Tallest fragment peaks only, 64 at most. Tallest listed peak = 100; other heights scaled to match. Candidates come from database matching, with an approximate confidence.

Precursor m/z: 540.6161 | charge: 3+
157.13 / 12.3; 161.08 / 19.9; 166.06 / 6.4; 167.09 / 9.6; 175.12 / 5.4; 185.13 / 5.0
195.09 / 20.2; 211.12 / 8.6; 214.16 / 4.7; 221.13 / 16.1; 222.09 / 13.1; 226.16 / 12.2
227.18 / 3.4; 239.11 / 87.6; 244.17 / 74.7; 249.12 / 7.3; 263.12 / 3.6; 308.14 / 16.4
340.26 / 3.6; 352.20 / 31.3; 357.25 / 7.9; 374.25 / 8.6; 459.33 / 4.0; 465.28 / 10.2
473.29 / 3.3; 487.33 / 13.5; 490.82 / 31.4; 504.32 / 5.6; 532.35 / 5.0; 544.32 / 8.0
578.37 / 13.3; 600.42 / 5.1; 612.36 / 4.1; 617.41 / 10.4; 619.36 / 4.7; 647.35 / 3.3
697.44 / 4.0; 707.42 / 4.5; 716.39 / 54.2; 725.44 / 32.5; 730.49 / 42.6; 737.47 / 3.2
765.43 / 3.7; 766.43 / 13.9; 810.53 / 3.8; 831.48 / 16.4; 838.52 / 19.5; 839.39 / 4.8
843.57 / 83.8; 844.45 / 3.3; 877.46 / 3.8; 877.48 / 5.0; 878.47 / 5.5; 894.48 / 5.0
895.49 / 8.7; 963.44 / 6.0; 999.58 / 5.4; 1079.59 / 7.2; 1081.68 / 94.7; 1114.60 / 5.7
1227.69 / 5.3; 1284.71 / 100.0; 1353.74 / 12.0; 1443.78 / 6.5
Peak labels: 175.12 y1; 473.29 y4; 544.32 y5; 999.58 y9; 1114.60 y10; 1227.69 y11; 1284.71 y12; 716.39 y13++; 963.44 b8; 161.08 a1; 308.14 a2
Best hit: [Carbamidomethyl]-MFGIDRDAIAQAVR (more likely than not); M[Carbamidomethyl]FGIDRDAIAQAVR (less likely)
Too few site-determining ions to place the modification firmly.

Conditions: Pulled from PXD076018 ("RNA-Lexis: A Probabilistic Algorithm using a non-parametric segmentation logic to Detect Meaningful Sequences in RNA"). organism=Homo sapiens. The enzyme used for digestion was trypsin. Measurements were performed with Orbitrap Exploris 480 as the instrument. The software merged each recognised isotope cluster into one peak at charge 1.